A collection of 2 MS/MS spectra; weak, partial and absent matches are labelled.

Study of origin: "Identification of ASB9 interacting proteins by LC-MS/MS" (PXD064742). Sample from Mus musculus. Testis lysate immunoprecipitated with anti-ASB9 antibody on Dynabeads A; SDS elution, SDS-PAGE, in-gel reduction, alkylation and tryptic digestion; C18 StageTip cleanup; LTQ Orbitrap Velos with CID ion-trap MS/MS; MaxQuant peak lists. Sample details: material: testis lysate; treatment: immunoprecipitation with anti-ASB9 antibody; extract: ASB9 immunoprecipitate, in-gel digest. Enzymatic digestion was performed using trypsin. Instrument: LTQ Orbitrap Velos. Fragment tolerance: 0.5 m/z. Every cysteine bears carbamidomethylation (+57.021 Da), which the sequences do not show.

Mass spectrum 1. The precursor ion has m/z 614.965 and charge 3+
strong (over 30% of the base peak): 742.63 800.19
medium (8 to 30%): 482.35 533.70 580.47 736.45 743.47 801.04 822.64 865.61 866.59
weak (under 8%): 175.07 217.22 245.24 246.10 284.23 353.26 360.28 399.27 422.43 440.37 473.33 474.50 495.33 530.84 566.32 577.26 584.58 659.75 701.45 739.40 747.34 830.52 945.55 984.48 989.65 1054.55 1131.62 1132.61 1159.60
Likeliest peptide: IMDPNIVGNEHYDVAR (0.90)
Peaks accounted for: 530.84: y9^2+, 1159.60: y10, 580.47: y10^2+, 742.63: y13^2+, 495.33: y13^3+, 800.19: y14^2+, 865.61: y15^2+, 360.28: b3, 217.22: a2

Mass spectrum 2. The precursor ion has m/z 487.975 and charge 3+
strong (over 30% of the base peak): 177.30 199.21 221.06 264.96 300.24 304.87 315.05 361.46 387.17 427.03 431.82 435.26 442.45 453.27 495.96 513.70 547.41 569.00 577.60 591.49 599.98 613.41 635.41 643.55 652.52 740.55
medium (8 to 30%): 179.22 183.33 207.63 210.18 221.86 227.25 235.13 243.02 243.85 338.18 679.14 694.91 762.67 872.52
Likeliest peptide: no confident match